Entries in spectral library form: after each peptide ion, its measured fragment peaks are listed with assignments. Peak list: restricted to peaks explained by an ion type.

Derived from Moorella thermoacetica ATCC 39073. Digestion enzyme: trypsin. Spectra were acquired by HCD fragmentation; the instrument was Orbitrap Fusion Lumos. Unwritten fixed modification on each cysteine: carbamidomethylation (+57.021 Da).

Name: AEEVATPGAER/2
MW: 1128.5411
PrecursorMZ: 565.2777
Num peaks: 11
173.0921 54 a_2
175.1191 84 y_1
201.0872 65 b_2
286.1506 37 y_2-H2O
330.1294 42 b_3
512.2451 14 y_5-NH3
529.2729 87 y_5
630.3217 35 y_6
701.3575 100 y_7
800.4275 40 y_8
929.4700 30 y_9
Est. probability: 0.99

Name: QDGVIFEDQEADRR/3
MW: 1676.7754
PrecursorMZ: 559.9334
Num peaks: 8
175.1194 43 y_1
331.2205 28 y_2
387.6960 53 y_6^2
553.9300 69 p-H2O^3
583.2657 100 y_9^2
639.8075 96 y_10^2
717.8533 43 y_12^2
839.3992 22 p^2
Est. probability: 0.99

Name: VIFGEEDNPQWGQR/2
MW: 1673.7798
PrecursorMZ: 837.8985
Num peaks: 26
120.0811 21 imm. F
175.1190 15 y_1
185.1650 70 a_2
187.0714 8 GE internal
205.0973 12 FG internal
213.1599 34 b_2
226.1188 18 PQ internal
303.1777 5 y_2
316.1139 7 GEE internal
334.1398 17 FGE internal
360.1983 40 y_3
463.1823 7 FGEE internal
529.2524 6 y_4-NH3
546.2788 35 y_4
657.3230 4 b_6-H2O
674.3416 8 y_5
754.3675 9 y_6-NH3
771.3907 100 y_6
868.4133 5 y_7-NH3
885.4330 53 y_7
1000.4588 30 y_8
1112.4852 5 b_10-NH3
1258.5477 13 y_10
1315.5675 47 y_11
1445.6128 4 y_12-NH3
1462.6366 45 y_12
Est. probability: 0.99

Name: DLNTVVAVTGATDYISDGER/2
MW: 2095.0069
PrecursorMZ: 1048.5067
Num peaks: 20
175.1196 23 y_1
198.0874 20 NT-H2O internal
201.1233 28 a_2
216.0969 16 NT internal
229.1182 12 b_2
343.1623 14 b_3
361.1836 73 y_3
426.1993 65 b_4-H2O
444.2090 32 b_4
525.2689 44 b_5-H2O
563.2413 21 y_5
839.3895 52 y_7
954.4214 12 y_8
1055.4644 19 y_9
1126.5062 16 y_10
1183.5232 73 y_11
1284.5726 100 y_12
1383.6302 45 y_13
1454.6744 80 y_14
1553.7472 88 y_15
Est. probability: 0.90